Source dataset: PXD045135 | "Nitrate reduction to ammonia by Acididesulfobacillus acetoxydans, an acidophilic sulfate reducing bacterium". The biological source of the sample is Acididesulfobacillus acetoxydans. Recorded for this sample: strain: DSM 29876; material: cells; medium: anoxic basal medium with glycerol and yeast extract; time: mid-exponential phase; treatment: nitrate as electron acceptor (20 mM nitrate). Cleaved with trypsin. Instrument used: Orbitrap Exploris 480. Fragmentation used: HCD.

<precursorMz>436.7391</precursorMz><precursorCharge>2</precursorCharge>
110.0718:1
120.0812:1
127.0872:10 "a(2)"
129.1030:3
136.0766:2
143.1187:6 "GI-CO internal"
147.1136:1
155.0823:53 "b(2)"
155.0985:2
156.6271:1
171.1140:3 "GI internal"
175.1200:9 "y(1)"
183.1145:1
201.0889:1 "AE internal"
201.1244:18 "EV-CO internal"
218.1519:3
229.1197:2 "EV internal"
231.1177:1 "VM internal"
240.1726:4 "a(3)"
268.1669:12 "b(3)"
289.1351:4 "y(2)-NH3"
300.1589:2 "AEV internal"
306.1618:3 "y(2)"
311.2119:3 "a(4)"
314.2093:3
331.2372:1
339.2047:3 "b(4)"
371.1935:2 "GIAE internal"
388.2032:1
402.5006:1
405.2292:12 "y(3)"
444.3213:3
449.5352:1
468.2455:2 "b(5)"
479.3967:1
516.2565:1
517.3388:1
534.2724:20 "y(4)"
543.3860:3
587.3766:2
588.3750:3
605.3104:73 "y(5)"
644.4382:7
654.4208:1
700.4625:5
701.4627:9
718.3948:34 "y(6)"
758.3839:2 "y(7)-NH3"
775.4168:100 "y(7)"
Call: PGIAEVMR - confident
Precursor mass error: +5.8 ppm; Explained intensity: 86%; Bond coverage: 7 of 7; From protein: Molybdenum cofactor synthesis protein (DEACI_0603, A0A8S0WMR7); Residues: 93-100; Protein's organism: Acididesulfobacillus acetoxydans; Observed mass: 871.464 Da; Specificity: one end was not made by the enzyme